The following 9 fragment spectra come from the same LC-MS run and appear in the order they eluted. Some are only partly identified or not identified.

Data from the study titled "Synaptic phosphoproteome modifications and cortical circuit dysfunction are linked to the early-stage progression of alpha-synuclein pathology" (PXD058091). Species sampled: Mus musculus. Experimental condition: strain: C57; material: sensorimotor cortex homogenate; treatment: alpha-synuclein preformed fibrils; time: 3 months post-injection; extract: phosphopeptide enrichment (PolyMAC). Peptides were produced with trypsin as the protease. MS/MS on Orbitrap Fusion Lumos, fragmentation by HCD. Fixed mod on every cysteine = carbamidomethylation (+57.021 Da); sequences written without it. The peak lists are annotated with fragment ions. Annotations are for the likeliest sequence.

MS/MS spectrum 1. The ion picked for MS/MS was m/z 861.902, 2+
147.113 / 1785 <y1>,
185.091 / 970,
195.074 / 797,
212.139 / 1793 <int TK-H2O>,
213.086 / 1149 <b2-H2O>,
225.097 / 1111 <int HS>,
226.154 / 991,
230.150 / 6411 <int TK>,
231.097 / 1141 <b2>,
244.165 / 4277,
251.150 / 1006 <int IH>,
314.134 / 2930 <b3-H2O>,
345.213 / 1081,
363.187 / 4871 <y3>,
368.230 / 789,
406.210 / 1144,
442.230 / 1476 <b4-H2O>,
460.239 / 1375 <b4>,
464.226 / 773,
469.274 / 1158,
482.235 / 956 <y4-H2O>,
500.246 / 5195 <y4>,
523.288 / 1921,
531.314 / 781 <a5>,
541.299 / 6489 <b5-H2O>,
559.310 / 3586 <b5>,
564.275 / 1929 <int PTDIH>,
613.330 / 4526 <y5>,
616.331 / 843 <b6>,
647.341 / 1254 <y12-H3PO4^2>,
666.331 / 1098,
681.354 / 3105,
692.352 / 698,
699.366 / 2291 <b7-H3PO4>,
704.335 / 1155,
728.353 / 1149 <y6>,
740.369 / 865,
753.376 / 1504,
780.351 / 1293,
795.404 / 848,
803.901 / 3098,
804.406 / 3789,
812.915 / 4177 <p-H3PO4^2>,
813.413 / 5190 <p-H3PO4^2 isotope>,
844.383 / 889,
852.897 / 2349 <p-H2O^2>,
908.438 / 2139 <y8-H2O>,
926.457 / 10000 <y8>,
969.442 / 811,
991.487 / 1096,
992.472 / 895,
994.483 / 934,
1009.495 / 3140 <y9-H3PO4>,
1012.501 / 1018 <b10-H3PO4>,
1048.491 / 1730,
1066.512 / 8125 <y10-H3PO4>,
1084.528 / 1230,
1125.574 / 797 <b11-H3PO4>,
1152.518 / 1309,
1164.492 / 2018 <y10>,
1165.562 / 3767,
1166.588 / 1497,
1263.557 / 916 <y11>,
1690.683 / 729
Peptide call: ETTKVGT[Phospho]PTDIHSEK, probability 0.99

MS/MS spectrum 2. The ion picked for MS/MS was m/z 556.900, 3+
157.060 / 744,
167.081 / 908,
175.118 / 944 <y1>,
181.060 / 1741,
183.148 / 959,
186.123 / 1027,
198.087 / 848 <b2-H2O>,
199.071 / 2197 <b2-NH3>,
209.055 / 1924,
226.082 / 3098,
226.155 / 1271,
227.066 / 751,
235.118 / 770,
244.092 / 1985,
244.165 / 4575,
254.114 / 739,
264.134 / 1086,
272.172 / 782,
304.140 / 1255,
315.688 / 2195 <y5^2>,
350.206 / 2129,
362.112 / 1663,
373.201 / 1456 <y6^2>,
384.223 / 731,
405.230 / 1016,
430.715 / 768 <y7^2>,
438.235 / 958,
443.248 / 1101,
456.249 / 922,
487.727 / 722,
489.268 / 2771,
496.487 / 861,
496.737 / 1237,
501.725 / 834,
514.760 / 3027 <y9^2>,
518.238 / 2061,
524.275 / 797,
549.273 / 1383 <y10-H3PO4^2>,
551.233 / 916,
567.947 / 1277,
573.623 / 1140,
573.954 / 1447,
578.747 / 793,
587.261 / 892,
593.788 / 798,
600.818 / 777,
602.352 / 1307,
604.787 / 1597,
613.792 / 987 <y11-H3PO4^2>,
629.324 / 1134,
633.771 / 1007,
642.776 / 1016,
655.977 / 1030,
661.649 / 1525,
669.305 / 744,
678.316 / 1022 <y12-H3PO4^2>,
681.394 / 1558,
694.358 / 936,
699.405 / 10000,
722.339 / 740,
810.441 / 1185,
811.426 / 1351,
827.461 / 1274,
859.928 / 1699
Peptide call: QSEES[Phospho]PADDGELRR, probability 0.99

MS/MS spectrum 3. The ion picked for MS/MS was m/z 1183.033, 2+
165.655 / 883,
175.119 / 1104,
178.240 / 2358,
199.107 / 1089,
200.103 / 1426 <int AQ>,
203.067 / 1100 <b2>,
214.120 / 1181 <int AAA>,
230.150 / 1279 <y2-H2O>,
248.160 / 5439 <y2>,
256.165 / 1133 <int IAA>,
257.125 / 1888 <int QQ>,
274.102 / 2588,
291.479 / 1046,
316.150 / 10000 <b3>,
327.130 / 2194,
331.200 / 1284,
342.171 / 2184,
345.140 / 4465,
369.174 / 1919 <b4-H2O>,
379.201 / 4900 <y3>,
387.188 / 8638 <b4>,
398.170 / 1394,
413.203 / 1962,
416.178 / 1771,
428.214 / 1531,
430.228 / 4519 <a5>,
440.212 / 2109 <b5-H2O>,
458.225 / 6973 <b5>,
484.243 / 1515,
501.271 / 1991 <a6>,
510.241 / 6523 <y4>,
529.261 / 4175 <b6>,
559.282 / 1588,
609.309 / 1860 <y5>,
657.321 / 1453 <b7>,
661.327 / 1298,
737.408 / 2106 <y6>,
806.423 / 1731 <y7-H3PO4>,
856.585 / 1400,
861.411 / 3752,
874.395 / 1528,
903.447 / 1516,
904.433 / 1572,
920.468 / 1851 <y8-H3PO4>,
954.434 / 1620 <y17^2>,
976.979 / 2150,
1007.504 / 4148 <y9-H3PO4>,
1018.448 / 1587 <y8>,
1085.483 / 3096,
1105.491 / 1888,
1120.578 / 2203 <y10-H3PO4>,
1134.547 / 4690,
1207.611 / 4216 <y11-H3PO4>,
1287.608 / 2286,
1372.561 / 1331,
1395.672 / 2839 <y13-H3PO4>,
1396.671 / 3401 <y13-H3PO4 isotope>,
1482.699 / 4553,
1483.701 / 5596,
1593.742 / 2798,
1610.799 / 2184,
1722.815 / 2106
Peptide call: SDIAAAQQSGMSLSNS[Phospho]KVMMTK, probability 0.98

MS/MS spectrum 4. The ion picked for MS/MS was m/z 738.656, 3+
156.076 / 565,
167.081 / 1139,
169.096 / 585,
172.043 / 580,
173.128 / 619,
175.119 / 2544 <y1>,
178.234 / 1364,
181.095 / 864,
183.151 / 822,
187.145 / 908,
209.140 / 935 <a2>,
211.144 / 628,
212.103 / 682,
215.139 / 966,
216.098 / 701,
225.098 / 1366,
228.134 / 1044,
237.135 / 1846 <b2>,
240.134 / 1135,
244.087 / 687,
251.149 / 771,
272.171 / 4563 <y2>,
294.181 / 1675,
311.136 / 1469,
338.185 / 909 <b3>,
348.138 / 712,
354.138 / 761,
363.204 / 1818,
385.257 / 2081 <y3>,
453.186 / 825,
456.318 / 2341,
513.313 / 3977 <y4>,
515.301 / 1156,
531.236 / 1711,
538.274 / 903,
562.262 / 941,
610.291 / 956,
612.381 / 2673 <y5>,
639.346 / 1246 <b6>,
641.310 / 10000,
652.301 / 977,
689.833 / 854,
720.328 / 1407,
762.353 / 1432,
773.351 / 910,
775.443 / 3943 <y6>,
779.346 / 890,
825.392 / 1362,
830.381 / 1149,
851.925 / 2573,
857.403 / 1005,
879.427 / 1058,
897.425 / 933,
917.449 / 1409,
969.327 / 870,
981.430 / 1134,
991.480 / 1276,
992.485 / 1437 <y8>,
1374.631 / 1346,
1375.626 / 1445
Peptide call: HVTSLTGEDS[Phospho]DGCYVQLPR, probability 0.75; or HVTS[Phospho]LTGEDSDGCYVQLPR, probability 0.15; or HVTSLT[Phospho]GEDSDGCYVQLPR, probability 0.05
Localization is not certain.

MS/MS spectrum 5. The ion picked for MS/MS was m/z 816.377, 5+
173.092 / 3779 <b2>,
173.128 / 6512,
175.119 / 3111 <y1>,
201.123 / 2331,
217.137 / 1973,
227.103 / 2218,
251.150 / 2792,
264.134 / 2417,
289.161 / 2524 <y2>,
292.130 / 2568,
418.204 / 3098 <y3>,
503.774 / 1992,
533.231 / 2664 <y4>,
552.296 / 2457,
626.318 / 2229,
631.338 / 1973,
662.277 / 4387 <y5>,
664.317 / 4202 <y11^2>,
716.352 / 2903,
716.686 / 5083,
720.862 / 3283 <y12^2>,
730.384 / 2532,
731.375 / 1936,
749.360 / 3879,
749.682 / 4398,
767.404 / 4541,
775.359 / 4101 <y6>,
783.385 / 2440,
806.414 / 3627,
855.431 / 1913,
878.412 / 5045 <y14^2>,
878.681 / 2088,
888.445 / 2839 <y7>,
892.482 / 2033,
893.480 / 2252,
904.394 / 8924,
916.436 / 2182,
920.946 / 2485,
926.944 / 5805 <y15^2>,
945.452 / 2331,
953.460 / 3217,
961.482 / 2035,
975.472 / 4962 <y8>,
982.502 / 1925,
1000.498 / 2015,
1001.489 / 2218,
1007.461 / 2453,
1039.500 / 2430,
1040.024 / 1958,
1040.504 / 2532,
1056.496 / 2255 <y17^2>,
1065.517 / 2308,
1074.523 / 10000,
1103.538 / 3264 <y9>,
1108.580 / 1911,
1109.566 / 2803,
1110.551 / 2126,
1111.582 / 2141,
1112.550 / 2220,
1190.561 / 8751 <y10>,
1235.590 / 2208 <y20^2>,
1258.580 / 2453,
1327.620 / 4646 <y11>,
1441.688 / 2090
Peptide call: ATEGLYQANHKS[Phospho]IDKTEVCPWEIHSQSLLEDENR, probability 0.70; or ATEGLY[Phospho]QANHKSIDKTEVCPWEIHSQSLLEDENR, probability 0.15; or ATEGLYQANHKSIDKT[Phospho]EVCPWEIHSQSLLEDENR, probability 0.10
Localization is not certain.

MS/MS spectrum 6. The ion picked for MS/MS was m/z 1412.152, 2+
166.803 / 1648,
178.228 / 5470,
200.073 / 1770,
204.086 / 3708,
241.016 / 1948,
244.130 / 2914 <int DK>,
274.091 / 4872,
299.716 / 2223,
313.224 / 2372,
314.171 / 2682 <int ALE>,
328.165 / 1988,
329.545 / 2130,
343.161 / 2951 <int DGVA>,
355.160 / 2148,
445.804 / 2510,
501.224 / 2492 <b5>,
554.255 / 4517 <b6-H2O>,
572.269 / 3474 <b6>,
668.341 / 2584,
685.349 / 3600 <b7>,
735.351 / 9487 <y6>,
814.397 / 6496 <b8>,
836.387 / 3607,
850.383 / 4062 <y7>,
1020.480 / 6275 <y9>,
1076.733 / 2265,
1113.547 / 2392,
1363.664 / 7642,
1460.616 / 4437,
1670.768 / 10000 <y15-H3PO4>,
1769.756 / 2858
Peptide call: TQDGVALEIQPLNS[Phospho]QEGLDSEDKEK, probability 0.90

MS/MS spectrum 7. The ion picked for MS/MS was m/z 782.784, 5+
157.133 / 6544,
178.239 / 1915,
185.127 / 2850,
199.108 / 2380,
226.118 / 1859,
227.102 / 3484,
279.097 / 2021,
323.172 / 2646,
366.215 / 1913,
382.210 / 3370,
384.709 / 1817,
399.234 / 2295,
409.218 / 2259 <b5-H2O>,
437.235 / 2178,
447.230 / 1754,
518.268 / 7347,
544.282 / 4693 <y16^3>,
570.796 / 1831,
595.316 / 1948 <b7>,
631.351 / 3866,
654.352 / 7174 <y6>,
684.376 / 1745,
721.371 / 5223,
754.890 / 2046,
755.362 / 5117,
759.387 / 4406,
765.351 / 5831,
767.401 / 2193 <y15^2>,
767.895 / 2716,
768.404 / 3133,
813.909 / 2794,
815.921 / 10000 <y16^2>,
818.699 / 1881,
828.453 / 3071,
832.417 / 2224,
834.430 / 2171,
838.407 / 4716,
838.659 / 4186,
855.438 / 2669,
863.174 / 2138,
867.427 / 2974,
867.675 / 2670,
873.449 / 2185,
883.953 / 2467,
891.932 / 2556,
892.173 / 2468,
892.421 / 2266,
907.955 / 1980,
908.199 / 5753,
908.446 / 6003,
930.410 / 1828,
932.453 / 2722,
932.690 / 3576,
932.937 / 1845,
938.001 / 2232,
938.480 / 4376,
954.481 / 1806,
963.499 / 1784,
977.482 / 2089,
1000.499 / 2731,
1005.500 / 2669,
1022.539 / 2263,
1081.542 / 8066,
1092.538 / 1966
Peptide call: AGQGIPAPPEAS[Phospho]PTAVPEPSTPFPPVLASGMSHPPPTSR, probability 0.45; or AGQGIPAPPEASPTAVPEPST[Phospho]PFPPVLASGMSHPPPTSR, probability 0.05
Localization is not certain.

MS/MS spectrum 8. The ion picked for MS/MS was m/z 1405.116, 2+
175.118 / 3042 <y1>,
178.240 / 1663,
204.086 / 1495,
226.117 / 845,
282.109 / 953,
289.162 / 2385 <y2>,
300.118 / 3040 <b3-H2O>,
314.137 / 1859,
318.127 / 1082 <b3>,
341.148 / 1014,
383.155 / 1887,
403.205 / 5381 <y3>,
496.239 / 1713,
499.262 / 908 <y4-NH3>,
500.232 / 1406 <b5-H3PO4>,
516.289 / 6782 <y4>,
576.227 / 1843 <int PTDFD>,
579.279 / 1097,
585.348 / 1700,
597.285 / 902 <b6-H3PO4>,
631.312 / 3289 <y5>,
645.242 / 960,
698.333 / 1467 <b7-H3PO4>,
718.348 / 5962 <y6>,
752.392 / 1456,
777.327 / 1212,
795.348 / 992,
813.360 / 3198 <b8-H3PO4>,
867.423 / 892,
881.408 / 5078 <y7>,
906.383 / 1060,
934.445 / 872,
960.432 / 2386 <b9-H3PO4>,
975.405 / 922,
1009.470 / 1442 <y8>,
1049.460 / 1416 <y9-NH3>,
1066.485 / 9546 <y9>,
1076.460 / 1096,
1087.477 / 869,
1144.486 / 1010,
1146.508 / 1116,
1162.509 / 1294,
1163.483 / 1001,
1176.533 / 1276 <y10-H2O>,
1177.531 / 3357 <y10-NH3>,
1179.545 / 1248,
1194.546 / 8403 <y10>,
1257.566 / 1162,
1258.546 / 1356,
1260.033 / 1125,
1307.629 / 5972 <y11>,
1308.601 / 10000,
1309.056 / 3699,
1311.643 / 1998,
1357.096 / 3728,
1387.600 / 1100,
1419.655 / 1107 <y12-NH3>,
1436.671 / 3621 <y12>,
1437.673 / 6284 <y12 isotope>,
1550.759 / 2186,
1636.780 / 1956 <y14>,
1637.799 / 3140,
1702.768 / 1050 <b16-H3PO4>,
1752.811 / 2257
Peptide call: [Acetyl]-SSTLS[Phospho]PTDFDSLEIQGQYSDINNR, probability 0.95

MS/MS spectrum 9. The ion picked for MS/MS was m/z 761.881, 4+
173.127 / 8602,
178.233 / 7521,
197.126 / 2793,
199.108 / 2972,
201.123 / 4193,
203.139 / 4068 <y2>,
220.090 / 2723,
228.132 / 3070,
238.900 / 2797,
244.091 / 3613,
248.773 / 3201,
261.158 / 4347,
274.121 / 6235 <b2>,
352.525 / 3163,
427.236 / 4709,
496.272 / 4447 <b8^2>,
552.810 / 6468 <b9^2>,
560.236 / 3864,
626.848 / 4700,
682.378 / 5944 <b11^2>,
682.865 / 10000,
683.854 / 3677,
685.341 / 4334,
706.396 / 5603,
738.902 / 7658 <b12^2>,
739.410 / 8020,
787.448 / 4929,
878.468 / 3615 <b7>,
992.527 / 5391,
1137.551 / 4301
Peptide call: ICKPLHELIMQLLEET[Phospho]PEEKQTTIA, probability 0.70; or ICKPLHELIMQLLEETPEEKQT[Phospho]TIA, probability 0.10; or ICKPLHELIMQLLEETPEEKQTT[Phospho]IA, probability 0.10
Localization is not certain.